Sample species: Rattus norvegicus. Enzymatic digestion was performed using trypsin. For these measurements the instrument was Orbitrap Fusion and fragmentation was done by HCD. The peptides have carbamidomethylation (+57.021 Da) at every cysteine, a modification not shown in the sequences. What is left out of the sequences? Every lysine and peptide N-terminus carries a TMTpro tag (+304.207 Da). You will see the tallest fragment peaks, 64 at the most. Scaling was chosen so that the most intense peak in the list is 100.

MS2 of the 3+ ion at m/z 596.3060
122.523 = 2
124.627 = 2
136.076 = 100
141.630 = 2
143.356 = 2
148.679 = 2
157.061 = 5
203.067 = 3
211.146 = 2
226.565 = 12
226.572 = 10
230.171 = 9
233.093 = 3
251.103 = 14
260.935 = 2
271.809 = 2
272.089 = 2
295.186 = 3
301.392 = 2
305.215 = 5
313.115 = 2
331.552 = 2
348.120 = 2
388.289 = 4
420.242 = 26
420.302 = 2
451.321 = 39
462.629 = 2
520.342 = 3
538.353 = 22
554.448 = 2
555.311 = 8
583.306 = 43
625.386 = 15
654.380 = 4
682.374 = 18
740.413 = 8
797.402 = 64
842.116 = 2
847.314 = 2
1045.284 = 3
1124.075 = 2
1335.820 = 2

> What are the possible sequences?
DYVDYSDSSK [confident]

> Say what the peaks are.
451.321 = y1, 538.353 = y2, 625.386 = y3, 740.413 = y4, 420.242 = b1, 583.306 = b2, 682.374 = b3, 797.402 = b4, 520.342 = y2-H2O, 555.311 = a2, 654.380 = a3, 203.067 = internal-SD, 233.093 = internal-YS-H2O, 251.103 = internal-YS, 136.076 = Imm-Y, 305.215 = whole tag

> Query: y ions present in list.
y1, y2, y3 and y4.

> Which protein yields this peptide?
H/ACA ribonucleoprotein complex subunit DKC1 (Dkc1, P40615), residues 416 to 425.